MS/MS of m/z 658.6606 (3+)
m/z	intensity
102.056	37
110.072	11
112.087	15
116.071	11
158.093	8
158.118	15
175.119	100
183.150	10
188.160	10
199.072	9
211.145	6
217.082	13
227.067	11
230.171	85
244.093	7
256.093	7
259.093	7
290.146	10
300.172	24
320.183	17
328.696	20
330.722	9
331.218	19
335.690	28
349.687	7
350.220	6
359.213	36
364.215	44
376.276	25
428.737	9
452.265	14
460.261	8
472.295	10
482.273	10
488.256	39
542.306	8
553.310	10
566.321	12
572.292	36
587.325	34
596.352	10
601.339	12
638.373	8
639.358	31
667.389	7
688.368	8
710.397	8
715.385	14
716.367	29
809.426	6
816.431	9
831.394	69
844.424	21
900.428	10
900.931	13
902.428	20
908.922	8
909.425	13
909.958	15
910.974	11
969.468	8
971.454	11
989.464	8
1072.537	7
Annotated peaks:
| m/z | ion |
|---|---|
| 175.119 | y1 +R |
| 290.146 | y2 +D |
| 328.696 | y5^2+ +PLR |
| 364.215 | y6^2+ +A |
| 428.737 | y7^2+ +E |
| 1072.537 | y9 +SE |
| 572.292 | y10^2+ +A |
| 359.213 | b1 +(tmt)-E |
| 488.256 | b2 +E |
| 587.325 | b3 +V |
| 716.367 | b4 +E |
| 831.394 | b5 +D |
| 902.428 | b6 +A |
| 989.464 | b7 +S |
| 900.428 | b14^2+ |
| 158.093 | y1-17 |
| 542.306 | y4-17 |
| 638.373 | y5-18 |
| 639.358 | y5-17 |
| 320.183 | y5-17^2+ |
| 710.397 | y6-17 |
| 971.454 | b7-18 |
| 331.218 | a1 |
| 460.261 | a2 |
| 688.368 | a4 |
| 183.150 | int PL-28 |
| 199.072 | int SE-18 |
| 211.145 | int PL |
| 217.082 | int SE |
| 259.093 | int EE |
| 482.273 | int PLRD |
| 102.056 | Imm-E |
| 112.087 | Imm-R-17 |
| 230.171 | tag ion |
| 900.931 | b14^2+ M+1 |
Call: (tmt)-EEVEDASEEAPLRDR, almost certain
Modified residues: a TMT 6/10/11-plex tag on the N-terminus
Elemental formula: C78[13C]4H133N22[15N]O33
Theoretical neutral mass: 1972.9541 Da
Share of listed intensity explained: 70%
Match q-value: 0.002
Peptide ends: one end was not made by the enzyme

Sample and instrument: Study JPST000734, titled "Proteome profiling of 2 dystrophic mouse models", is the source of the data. Material from Mus musculus was analysed. The sample: strain: C57BL/6 background; material: tibialis anterior muscle; health: mixed: healthy and Duchenne muscular dystrophy models; time: 80 weeks of age; multiplexed genotypes: wild type, mdx, mdx52 (3 mice each); fraction: IEF fraction 38. Digestion: trypsin. Measured on Q Exactive (HCD).